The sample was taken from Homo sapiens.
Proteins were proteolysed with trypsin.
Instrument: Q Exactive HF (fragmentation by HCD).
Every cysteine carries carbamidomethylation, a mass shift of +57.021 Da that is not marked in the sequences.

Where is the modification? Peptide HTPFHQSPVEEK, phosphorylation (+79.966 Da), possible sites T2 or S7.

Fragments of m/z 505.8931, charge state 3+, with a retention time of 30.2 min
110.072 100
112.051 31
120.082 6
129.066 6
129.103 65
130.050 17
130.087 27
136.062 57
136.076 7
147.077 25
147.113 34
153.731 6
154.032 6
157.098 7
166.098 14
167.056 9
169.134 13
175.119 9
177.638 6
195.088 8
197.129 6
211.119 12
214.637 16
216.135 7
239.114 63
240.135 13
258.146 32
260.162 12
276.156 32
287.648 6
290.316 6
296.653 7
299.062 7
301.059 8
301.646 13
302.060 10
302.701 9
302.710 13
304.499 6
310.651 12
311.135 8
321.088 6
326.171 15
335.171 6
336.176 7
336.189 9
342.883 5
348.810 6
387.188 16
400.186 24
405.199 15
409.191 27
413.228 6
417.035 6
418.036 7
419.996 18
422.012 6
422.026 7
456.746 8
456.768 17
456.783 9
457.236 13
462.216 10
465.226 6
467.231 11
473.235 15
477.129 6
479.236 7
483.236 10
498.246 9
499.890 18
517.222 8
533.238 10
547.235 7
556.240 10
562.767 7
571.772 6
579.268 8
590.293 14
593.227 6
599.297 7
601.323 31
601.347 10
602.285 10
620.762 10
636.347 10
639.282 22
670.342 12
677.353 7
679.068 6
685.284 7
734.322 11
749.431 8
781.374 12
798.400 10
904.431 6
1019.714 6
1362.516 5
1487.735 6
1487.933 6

Site = S7; peptide = HTPFHQS[Phospho]PVEEK. A modification at S7 accounts for b2 at 239.114, b5 2+ at 310.651 and y10 2+ at 639.282, whereas one at T2 does not.

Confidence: confident, 99%
What each peak is: y1 147.113 | y2 276.156 | y3 405.199 | y5 601.323 | y8 2+ 517.222 | y10 2+ 639.282 | b2 239.114 | b4 483.236 | b5 2+ 310.651 | b9 2+ 556.240 | b10 2+ 620.762 | b11 2+ 685.284 | y1-H2O 129.103 | y1-NH3 130.087 | y2-H2O 258.146 | y3-H2O 387.188 | y6-H3PO4 670.342 | y7-H3PO4 798.400 | y10-H3PO4 2+ 590.293 | b4-H2O 465.226 | b5-H2O 602.285 | b5-H2O 2+ 301.646 | b7-H3PO4 2+ 409.191 | b9-H2O 2+ 547.235 | b10-H3PO4 2+ 571.772 | a2 211.119 | precursor-H3PO4 3+ 473.235 | precursor-H2O 3+ 499.890 | internal-PV-CO 169.134 | internal-PV 197.129 | internal-PVE 326.171 | imm H 110.072 | imm F 120.082